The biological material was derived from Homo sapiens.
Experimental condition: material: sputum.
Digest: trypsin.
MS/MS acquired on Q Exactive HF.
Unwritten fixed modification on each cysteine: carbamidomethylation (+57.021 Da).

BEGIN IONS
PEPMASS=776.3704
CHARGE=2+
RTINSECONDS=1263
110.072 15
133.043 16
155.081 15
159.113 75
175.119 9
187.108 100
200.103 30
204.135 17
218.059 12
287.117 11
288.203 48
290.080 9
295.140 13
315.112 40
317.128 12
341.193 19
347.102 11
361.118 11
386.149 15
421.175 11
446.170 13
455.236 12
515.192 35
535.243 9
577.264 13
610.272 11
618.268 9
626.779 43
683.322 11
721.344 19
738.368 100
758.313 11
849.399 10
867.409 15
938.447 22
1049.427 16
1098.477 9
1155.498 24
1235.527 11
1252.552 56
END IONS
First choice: SVLPGCAEPWNHGK, probability 0.99
Modified residues: only the fixed ones | Chemical formula: C68H102N20O20S | Share of listed intensity explained: 77% | Bonds covered: 10 of 13 | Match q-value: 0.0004 | Taxon: Homo sapiens | Residues the ladder does not order: S1-V2, P9-W10, G13-K14
Fragment annotation: 204.135 -> y2; 341.193 -> y3; 455.236 -> y4; 738.368 -> y6; 867.409 -> y7; 938.447 -> y8; 1098.477 -> y9; 1155.498 -> y10; 1252.552 -> y11; 626.779 -> y11++; 683.322 -> y12++; 187.108 -> b2; 721.344 -> y6-NH3; 849.399 -> y7-H2O; 1235.527 -> y11-NH3; 618.268 -> y11-NH3++; 159.113 -> a2; 155.081 -> internal-PG; 218.059 -> internal-GC; 315.112 -> internal-PGC; 361.118 -> internal-CAE; 386.149 -> internal-PGCA; 515.192 -> internal-PGCAE; 535.243 -> internal-PWNH; 110.072 -> immonium H; 133.043 -> immonium C(cam)